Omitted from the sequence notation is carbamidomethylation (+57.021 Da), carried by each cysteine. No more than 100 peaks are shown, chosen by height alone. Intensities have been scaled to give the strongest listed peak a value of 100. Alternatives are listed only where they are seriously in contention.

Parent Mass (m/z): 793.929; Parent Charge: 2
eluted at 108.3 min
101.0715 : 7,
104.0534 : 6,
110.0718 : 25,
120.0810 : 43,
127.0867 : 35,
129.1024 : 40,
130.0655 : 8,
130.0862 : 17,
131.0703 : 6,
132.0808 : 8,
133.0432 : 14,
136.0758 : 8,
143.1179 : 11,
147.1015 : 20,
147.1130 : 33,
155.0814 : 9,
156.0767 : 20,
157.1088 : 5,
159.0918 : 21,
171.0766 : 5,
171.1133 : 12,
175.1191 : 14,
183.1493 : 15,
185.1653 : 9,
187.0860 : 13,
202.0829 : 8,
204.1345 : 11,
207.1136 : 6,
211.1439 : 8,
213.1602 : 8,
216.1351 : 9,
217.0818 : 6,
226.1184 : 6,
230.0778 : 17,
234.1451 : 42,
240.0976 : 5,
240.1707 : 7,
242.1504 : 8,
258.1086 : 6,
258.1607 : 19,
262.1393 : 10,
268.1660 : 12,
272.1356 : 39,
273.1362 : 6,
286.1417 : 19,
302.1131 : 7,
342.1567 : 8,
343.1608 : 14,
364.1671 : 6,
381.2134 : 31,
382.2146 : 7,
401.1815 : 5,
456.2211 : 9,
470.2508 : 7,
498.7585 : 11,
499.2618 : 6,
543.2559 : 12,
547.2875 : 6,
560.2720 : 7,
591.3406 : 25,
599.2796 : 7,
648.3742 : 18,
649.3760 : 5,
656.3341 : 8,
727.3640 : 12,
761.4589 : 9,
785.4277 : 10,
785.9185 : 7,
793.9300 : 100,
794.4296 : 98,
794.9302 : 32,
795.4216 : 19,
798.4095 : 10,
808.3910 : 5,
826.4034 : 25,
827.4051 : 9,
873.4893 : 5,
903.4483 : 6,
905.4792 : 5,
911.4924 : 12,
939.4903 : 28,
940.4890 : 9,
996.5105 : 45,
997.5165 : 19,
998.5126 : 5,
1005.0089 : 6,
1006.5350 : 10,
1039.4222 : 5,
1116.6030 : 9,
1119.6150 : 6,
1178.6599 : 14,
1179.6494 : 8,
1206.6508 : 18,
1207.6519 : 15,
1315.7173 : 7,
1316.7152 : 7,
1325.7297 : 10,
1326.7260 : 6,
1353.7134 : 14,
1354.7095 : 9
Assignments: 793.9300 is precursor^2, 794.4296 is precursor^2 13C, 996.5105 is b10, 120.0810 is imm F, 234.1451 is y2, 129.1024 is y1-H2O, 272.1356 is b2, 147.1130 is y1, 794.9302 is precursor^2 13C2, 381.2134 is y3, 939.4903 is b9, 591.3406 is y5, 826.4034 is b8, 997.5165 is b10 13C, 648.3742 is y6, 1206.6508 is b12, 130.0862 is y1-NH3, 1207.6519 is b12 13C, 1178.6599 is a12, 1353.7134 is b13, 911.4924 is a9, 268.1660 is internal LGP, 498.7585 is b10^2, 785.4277 is precursor-NH3^2, 798.4095 is a8, 1325.7297 is a13, 940.4890 is b9 13C, 1354.7095 is b13 13C, 216.1351 is y2-H2O, 827.4051 is b8 13C, 761.4589 is y7, 382.2146 is y3 13C, 599.2796 is b5, 470.2508 is b9^2, 1316.7152 is y13 13C, 1315.7173 is y13, 364.1671 is b7^2, 499.2618 is b10^2 13C, 547.2875 is b11^2, 273.1362 is b2 13C, 258.1086 is internal EAG, 1326.7260 is a13 13C, 649.3760 is y6 13C, 240.0976 is internal EAG-H2O, 808.3910 is b8-H2O, 998.5126 is b10 13C2
Best match: RDPTEAGVLGPLFSK (confidence 99%)
PTMs: none; Molecular formula: C71H115N19O22; Calculated monoisotopic mass: 1585.8464 Da; Cleavages seen: 10 of 14; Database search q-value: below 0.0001; Protein: AAA+ ATPase domain-containing protein (CHLRE_11g476050v5, A0A2K3D8D3)

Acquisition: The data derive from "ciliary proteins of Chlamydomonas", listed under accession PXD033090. In terms of species, the sample is from Chlamydomonas reinhardtii. Recorded for this sample: strain: 21gr (CC-1690, mt+); genotype: wild type; material: cilia. The digestion used trypsin. Acquisition details: instrument Q Exactive HF, fragmentation HCD.